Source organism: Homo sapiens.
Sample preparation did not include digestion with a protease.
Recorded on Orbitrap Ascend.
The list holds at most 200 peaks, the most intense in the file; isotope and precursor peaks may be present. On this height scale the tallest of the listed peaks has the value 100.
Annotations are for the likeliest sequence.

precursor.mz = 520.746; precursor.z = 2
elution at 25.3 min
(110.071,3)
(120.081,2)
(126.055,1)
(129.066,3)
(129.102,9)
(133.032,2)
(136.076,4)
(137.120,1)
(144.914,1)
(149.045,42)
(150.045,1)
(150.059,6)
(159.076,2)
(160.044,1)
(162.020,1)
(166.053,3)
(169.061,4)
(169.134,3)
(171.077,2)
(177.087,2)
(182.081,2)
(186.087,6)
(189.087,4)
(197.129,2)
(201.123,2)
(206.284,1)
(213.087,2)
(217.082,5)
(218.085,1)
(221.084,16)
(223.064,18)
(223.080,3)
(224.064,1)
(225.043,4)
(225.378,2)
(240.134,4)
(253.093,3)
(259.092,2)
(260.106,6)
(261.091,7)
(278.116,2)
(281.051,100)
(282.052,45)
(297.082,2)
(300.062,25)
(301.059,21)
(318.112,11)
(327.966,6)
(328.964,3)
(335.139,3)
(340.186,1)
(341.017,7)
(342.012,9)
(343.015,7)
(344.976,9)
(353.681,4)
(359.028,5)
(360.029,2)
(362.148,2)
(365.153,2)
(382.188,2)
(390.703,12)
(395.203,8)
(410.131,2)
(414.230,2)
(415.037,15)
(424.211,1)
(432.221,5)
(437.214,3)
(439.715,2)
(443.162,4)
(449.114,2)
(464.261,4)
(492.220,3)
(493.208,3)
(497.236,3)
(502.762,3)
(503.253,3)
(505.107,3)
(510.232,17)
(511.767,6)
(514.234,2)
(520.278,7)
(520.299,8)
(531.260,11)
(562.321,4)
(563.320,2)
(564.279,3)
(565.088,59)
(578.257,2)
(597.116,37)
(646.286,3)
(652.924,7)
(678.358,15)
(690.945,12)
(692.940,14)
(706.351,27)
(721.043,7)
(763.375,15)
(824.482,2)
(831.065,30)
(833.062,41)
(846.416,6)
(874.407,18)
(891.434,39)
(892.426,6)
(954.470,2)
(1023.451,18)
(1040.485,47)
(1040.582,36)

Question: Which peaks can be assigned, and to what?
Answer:
ion	m/z
y1	150.059
y2	278.116
y3	335.139
y5	531.260
y6	646.286
b3	395.203
b4	510.232
b6	706.351
b6++	353.681
b7	763.375
b7++	382.188
b8	891.434
y2-H2O	260.106
y2-NH3	261.091
y3-NH3	318.112
y5-NH3	514.234
b2-H2O	240.134
b4-H2O	492.220
b4-NH3	493.208
b8-NH3	874.407
b8-H2O++	437.214
a6	678.358
precursor	1040.485
Imm-H	110.071

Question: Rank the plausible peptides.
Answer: KEHDPVGQM
Certainty: 99%

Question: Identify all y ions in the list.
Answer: y1, y2, y3, y5 and y6.

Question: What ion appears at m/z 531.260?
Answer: m/z: 531.260 | Ion: y5 | Description: the last 5 residues (PVGQM), charge 1+